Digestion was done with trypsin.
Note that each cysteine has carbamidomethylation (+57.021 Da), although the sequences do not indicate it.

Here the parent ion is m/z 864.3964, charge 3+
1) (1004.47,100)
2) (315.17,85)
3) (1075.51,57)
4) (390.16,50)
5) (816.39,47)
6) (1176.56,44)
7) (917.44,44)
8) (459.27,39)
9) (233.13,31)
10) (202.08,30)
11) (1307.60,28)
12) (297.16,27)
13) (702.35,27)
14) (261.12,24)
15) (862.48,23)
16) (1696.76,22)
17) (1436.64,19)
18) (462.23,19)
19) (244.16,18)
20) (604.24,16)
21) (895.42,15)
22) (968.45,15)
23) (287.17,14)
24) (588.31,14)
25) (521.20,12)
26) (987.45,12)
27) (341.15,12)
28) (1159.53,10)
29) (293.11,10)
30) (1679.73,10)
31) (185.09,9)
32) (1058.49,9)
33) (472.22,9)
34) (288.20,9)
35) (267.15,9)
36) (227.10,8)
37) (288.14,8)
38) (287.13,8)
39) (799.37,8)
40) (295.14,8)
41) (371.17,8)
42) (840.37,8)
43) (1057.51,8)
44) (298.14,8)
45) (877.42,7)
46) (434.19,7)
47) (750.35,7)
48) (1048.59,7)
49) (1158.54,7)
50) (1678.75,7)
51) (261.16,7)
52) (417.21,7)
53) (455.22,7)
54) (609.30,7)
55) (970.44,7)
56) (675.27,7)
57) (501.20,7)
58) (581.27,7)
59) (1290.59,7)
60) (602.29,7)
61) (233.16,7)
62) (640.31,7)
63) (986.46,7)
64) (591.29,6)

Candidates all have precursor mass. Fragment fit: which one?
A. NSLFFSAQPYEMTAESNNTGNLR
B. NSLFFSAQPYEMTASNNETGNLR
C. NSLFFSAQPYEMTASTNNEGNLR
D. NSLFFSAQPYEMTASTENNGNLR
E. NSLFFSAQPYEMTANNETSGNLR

NSLFFSAQPYEMTASTNNEGNLR, option C.

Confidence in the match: 0.99
Fragment annotation:
202.08 → b2
233.13 → int PY-CO
233.16 → int LF-CO
261.12 → int PY
261.16 → int LF
267.15 → int FF-CO
287.13 → int SAQ
287.17 → a3
288.20 → y2
293.11 → int YE
295.14 → int FF
297.16 → b3-H2O
315.17 → b3
390.16 → int PYE
459.27 → y4
462.23 → b4
521.20 → int PYEM
588.31 → y5
591.29 → b5-H2O
609.30 → b5
702.35 → y6
750.35 → b7-NH3
799.37 → y7-NH3
816.39 → y7
840.37 → y15-NH3(2+)
877.42 → b8-H2O
895.42 → b8
917.44 → y8
986.46 → y9-H2O
987.45 → y9-NH3
1004.47 → y9
1057.51 → y10-H2O
1058.49 → y10-NH3
1075.51 → y10
1158.54 → y11-H2O
1159.53 → y11-NH3
1176.56 → y11
1307.60 → y12
1436.64 → y13
1678.75 → y15-H2O
1679.73 → y15-NH3
1696.76 → y15